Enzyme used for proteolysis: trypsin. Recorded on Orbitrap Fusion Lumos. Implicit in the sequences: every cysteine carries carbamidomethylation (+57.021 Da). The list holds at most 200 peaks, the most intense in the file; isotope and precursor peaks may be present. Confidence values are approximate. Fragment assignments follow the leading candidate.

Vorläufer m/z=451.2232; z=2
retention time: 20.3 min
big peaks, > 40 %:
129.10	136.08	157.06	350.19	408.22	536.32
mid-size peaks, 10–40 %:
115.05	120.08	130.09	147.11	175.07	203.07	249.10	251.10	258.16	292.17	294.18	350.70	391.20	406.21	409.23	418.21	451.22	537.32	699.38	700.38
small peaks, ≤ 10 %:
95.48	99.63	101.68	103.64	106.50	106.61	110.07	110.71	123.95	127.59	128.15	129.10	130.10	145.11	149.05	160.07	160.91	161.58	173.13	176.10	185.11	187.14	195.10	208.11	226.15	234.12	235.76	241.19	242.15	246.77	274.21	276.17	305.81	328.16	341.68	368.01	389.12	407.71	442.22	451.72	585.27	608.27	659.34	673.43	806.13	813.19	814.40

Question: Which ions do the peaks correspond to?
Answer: 147.11 [y1], 294.18 [y2], 408.22 [y3], 536.32 [y4], 699.38 [y5], 350.19 [y5++], 814.40 [y6], 407.71 [y6++], 203.07 [b2], 608.27 [b5], 129.10 [y1-H2O], 130.09 [y1-NH3], 276.17 [y2-H2O], 391.20 [y3-NH3], 341.68 [y5-NH3++], 175.07 [a2], 442.22 [parent-H2O++], 451.22 [parent++], 292.17 [internal YK], 406.21 [internal YKN], 120.08 [F immonium], 136.08 [Y immonium], 130.10 [y1-H2O isotope], 350.70 [y5++ isotope], 409.23 [y3 isotope], 451.72 [parent++ isotope], 537.32 [y4 isotope], 700.38 [y5 isotope]

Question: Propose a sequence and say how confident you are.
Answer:
* SDYKNFK (confident, 99%)

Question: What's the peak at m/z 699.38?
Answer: m/z 699.38 is y5: the last 5 residues (YKNFK), charge 1+.

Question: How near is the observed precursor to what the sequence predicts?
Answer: m/z (calc) = 451.2243; error = -2.5 ppm.